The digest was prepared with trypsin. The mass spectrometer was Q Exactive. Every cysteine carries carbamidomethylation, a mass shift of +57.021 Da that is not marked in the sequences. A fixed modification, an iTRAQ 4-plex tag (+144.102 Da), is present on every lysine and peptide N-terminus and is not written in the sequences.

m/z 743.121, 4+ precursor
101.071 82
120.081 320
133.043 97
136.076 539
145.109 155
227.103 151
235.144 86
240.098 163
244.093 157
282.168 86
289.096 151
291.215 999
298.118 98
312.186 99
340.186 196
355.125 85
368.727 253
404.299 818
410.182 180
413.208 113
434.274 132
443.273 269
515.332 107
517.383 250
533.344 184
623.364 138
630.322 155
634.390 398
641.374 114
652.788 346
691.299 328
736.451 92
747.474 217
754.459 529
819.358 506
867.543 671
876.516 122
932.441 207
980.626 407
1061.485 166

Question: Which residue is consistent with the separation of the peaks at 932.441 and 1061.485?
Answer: The separation is 129.044, consistent with glutamate (E) at residue mass 129.043.

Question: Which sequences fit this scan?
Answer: HMYDQLEQDFLLCQQELTELK
Assignment confidence: 99%
Not ruled out: none

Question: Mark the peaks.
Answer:
291.215,y1
404.299,y2
533.344,y3
634.390,y4
747.474,y5
876.516,y6
282.168,b1
413.208,b2
691.299,b4
819.358,b5
410.182,b5(2+)
932.441,b6
1061.485,b7
652.788,b9(2+)
515.332,y3-H2O
244.093,internal DQ
289.096,internal CQ
101.071,Imm-Q
120.081,Imm-F
133.043,Imm-C(cam)
136.076,Imm-Y
145.109,intact tag

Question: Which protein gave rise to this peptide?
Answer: Coiled-coil domain-containing protein 136 (Ccdc136, Q3TVA9), residues 498 to 518.

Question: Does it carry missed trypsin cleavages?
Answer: It has none.